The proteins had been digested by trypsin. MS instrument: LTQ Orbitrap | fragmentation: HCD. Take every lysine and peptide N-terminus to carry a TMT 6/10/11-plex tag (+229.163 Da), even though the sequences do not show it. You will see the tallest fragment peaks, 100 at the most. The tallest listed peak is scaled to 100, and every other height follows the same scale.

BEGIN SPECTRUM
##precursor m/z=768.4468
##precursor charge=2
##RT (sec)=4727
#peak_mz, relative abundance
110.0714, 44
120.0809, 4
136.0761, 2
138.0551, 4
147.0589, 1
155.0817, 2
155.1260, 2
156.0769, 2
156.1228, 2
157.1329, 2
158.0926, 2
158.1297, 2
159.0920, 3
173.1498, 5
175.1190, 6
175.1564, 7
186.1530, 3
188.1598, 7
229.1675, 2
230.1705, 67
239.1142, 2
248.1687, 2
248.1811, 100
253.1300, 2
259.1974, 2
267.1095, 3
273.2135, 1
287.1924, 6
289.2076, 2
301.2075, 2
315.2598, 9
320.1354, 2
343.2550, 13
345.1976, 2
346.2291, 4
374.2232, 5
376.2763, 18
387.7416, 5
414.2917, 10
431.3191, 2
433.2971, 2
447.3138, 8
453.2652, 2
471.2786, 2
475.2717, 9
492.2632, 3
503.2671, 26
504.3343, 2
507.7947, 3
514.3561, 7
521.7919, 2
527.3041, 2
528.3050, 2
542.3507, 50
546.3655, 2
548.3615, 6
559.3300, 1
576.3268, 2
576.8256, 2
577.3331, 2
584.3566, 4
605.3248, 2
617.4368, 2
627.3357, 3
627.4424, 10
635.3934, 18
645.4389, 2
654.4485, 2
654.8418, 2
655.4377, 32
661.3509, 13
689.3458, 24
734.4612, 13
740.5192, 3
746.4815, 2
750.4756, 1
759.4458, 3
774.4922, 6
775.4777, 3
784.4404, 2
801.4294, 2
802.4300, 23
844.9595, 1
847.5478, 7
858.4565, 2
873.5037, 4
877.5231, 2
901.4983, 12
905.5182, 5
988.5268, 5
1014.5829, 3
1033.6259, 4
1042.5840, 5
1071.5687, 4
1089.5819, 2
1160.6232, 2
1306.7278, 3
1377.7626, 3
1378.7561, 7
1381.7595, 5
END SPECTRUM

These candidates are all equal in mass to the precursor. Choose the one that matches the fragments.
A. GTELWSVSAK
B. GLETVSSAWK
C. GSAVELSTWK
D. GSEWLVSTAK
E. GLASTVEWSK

It's D: GSEWLVSTAK.

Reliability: 0.99
Fragment assignments:
376.2763  y1
447.3138  y2
548.3615  y3
635.3934  y4
734.4612  y5
847.5478  y6
1033.6259  y7
287.1924  b1
374.2232  b2
503.2671  b3
689.3458  b4
802.4300  b5
901.4983  b6
988.5268  b7
1089.5819  b8
1160.6232  b9
1071.5687  b8-H2O
259.1974  a1
346.2291  a2
475.2717  a3
661.3509  a4
873.5037  a6
759.4458  prec-H2O 2+
159.0920  Imm-W
230.1705  intact tag